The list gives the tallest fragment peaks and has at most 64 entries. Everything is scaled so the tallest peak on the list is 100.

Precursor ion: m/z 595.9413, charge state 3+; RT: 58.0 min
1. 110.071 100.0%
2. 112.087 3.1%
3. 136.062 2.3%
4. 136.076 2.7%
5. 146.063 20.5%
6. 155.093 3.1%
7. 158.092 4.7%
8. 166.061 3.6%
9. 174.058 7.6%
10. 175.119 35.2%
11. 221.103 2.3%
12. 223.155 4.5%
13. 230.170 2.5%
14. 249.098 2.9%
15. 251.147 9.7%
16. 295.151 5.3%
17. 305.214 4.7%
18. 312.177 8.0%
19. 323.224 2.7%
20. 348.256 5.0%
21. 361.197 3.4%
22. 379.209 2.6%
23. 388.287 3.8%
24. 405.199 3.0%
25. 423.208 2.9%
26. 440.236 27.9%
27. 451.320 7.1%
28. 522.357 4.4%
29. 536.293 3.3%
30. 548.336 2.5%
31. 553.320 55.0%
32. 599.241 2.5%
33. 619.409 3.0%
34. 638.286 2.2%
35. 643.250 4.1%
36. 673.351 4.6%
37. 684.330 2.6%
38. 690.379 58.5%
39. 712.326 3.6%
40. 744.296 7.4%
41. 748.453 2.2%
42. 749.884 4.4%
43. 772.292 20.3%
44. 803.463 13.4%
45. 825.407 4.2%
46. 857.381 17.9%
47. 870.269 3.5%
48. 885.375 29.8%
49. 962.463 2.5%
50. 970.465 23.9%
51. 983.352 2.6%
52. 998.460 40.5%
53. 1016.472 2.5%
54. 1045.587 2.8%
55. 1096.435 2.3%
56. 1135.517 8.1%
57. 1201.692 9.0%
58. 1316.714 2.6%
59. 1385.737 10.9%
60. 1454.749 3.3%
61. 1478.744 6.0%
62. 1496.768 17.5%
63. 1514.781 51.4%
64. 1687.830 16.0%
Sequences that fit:
1. [Acetyl]-MES[Phospho]DREIIHLQHR | near certain
Modifications: acetylation on the N-terminus and phosphorylation on S3
Calculated monoisotopic mass: 1784.8029 Da
Mass error: -0.5 ppm
Matched intensity: 74%
Taxon: Rattus norvegicus
Annotation: imm H at 110.071, imm R-17 at 112.087, a1 at 146.063, y1-17 at 158.092, b1 at 174.058, y1 at 175.119, y2-17 at 295.151, y2 at 312.177, int. HLQ at 379.209, y3-17 at 423.208, y3 at 440.236, y4-17 at 536.293, y4 at 553.320, b5-98 at 643.250, y5-17 at 673.351, y5 at 690.379, b6-98 at 772.292, y6 at 803.463, b6 at 870.269, b7-98 at 885.375, b7 at 983.352, b8-98 at 998.460, y8 at 1045.587, b8 at 1096.435, b9-98 at 1135.517, y9 at 1201.692, y10 at 1316.714, y11-98 at 1385.737, y12-98 at 1514.781

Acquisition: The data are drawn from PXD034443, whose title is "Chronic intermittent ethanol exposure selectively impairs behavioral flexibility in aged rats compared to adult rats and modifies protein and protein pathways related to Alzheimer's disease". The analysed material came from Rattus norvegicus. Sample details: material: hippocampus; time: aged (70 weeks old at start); extract: phosphopeptide enrichment; tmt mix: ethanol gavage and water gavage rats; fraction: 4. Peptides were produced with trypsin as the protease. The instrument used was Q Exactive HF.